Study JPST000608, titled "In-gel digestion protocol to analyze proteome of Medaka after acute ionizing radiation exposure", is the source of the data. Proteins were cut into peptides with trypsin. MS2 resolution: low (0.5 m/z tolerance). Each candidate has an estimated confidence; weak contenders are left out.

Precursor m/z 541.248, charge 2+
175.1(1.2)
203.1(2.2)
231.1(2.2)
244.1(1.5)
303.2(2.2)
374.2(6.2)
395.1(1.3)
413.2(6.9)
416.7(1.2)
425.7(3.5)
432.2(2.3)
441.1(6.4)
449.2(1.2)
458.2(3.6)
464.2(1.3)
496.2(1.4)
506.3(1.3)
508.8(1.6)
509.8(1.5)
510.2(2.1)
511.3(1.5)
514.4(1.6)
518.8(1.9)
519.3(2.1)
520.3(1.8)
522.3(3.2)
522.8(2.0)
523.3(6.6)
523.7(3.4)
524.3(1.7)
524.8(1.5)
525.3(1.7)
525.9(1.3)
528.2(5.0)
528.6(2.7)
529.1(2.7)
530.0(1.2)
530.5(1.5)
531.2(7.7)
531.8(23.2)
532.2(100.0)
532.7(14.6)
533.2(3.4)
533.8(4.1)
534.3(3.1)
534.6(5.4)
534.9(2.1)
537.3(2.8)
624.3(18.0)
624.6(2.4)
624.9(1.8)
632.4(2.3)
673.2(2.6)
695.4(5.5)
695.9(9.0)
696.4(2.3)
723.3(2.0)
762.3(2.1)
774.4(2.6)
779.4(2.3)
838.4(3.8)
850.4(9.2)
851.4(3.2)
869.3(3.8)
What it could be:
1. QDDVSYAQR (firm)
Modified residues: none | Chemical formula: C44H68N14O18 | Calculated monoisotopic mass: 1080.4836 Da | Explained intensity: 47% | Backbone bonds with an ion: 7 of 8
Assignments:
175.1(1.2) y1
203.1(2.2) ?
231.1(2.2) ?
244.1(1.5) ?
303.2(2.2) y2
374.2(6.2) y3
395.1(1.3) ?
413.2(6.9) ?
416.7(1.2) ?
425.7(3.5) ?
432.2(2.3) ?
441.1(6.4) b4-NH3
449.2(1.2) ?
458.2(3.6) b4
464.2(1.3) ?
496.2(1.4) ?
506.3(1.3) ?
508.8(1.6) ?
509.8(1.5) ?
510.2(2.1) ?
511.3(1.5) ?
514.4(1.6) ?
518.8(1.9) ?
519.3(2.1) y4-H2O
520.3(1.8) ?
522.3(3.2) ?
522.8(2.0) ?
523.3(6.6) ?
523.7(3.4) ?
524.3(1.7) ?
524.8(1.5) ?
525.3(1.7) ?
525.9(1.3) ?
528.2(5.0) b5-NH3
528.6(2.7) ?
529.1(2.7) ?
530.0(1.2) ?
530.5(1.5) ?
531.2(7.7) ?
531.8(23.2) ?
532.2(100.0) precursor-H2O++
532.7(14.6) ?
533.2(3.4) ?
533.8(4.1) ?
534.3(3.1) ?
534.6(5.4) ?
534.9(2.1) ?
537.3(2.8) y4
624.3(18.0) y5
624.6(2.4) ?
624.9(1.8) ?
632.4(2.3) ?
673.2(2.6) ?
695.4(5.5) ?
695.9(9.0) ?
696.4(2.3) ?
723.3(2.0) y6
762.3(2.1) b7-NH3
774.4(2.6) ?
779.4(2.3) b7
838.4(3.8) y7
850.4(9.2) ?
851.4(3.2) ?
869.3(3.8) ?